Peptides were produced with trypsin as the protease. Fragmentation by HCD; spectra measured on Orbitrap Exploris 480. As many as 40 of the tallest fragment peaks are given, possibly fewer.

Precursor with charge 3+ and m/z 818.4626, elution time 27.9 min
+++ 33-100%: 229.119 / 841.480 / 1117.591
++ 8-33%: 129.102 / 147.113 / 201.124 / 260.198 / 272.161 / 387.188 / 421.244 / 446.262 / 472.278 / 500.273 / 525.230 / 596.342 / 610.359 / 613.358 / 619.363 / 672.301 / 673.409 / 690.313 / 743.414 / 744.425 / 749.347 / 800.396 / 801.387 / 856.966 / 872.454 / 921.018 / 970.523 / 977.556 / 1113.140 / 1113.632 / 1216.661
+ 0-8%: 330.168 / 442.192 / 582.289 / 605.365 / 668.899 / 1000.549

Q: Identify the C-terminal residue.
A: Lysine, symbol K.

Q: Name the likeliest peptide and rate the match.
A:
1. VETGIIKPGDKVVFEPAGAVGEIK [0.99]

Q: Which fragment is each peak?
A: 129.102 is y1-H2O, 147.113 is y1, 201.124 is a2, 229.119 is b2, 260.198 is y2, 272.161 is int(TGI), 330.168 is b3, 387.188 is b4, 421.244 is y9++, 446.262 is y4, 472.278 is a5, 500.273 is b5, 596.342 is int(PGDKVV), 610.359 is b12-H2O++, 613.358 is b6, 619.363 is b12++, 668.899 is b13++, 744.425 is y8, 841.480 is y9, 856.966 is y17++, 921.018 is y18++, 970.523 is y10, 977.556 is y19++, 1113.140 is y22++, 1113.632 is y22++ M+1, 1117.591 is y11, 1216.661 is y12

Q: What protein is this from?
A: Elongation factor 1-alpha (tuf, Q6LXI1, Methanococcus maripaludis), residues 250 to 273.